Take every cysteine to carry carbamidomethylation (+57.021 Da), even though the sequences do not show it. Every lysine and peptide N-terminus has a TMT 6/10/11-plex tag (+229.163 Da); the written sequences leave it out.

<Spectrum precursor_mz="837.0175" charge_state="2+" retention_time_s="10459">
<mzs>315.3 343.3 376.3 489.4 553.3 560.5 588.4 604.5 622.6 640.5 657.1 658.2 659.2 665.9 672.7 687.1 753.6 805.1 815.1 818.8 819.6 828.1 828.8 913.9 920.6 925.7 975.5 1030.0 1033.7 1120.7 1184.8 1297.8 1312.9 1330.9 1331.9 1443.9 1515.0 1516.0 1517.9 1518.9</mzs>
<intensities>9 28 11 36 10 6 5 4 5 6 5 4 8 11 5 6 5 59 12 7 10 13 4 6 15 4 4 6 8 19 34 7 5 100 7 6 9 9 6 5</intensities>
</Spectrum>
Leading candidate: LPISLTNTDLK
Confidence in the match: 99%
Modifications: only the fixed ones | Elemental formula: C70[13C]8H135N15[15N]2O22 | Monoisotopic mass: 1672.0177 Da | Precursor error: +1.7 ppm | Taxon: Homo sapiens | Neutral mass: 1672.020 Da | Residues whose order the peaks leave open: P2-I3, N7-T8
Fragment ions:
y10 1330.9
y2 489.4
b9 1184.8
b1 343.3
y8 1120.7
y6 920.6
precursor-H2O++ 828.1
y1 376.3
y10++ 665.9
b3 553.3
y5 819.6
a1 315.3
y7 1033.7
y10 iso1 1331.9
b10 1297.8
b4 640.5
b5 753.6
y10-H2O 1312.9
y3 604.5

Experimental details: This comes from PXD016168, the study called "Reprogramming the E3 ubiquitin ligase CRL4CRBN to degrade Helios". The sample was prepared from Homo sapiens. Enzyme: trypsin. Acquired on Orbitrap Fusion Lumos with CID. Low-resolution MS/MS; allow 0.5 m/z on fragment masses.